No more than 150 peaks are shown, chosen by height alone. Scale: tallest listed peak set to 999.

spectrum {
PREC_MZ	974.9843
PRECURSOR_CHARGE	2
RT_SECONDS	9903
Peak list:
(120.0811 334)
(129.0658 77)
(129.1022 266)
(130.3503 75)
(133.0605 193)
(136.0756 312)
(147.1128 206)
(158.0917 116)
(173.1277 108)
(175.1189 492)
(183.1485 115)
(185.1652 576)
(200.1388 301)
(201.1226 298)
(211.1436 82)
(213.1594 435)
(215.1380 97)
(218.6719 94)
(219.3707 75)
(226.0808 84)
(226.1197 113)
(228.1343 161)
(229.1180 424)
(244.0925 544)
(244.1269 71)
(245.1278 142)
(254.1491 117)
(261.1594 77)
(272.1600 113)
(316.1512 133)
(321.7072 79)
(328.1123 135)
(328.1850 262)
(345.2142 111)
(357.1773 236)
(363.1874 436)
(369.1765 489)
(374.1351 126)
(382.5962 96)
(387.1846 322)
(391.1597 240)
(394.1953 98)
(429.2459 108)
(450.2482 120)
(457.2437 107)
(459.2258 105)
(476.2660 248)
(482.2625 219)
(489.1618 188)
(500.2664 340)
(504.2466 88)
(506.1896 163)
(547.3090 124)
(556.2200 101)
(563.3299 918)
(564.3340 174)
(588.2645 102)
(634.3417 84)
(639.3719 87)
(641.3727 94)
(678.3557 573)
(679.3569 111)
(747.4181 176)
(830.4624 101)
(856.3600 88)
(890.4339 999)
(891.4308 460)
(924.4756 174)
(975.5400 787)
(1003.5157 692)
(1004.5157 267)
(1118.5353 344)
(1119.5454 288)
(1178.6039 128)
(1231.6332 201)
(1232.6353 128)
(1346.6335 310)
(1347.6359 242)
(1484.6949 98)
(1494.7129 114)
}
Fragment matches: y1 at 175.1189, y3 at 450.2482, y4 at 563.3299, y5 at 678.3557, y7 at 890.4339, y8 at 1003.5157, y9 at 1118.5353, y10 at 1231.6332, y11 at 1346.6335, b2 at 213.1594, b3 at 328.1850, y1-NH3 at 158.0917, a2 at 185.1652, internal PDD at 328.1123, internal LDQ at 357.1773, internal DQF at 391.1597, internal LDQF at 504.2466, internal DQFD at 506.1896, internal PDDLF at 588.2645, immonium F at 120.0811, y4 13C at 564.3340, y5 13C at 679.3569, y7 13C at 891.4308, y8 13C at 1004.5157, y9 13C at 1119.5454, y10 13C at 1232.6353, y11 13C at 1347.6359
Rank 1: VLDQFDIDLPDDLFQR
How sure: almost certain
Mods: none
Chemical formula: C88H133N21O29
Calculated mass: 1947.9578 Da
Bonds covered: 11 of 15
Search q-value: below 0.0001
Taxon: Proteus mirabilis
Precursor neutral mass: 1947.954 Da
Order not shown by the fragments: V1-L2, Q4-F5, P10-D11, F14-Q15

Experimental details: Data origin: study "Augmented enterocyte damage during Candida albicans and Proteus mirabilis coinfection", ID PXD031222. The study's record names Candida albicans and Proteus mirabilis HI4320. Experimental condition: strain: HI4320; medium: KBM cell culture medium; treatment: none (unconditioned medium); time: 5 h. Enzyme: trypsin. Analysis was carried out on Q Exactive HF.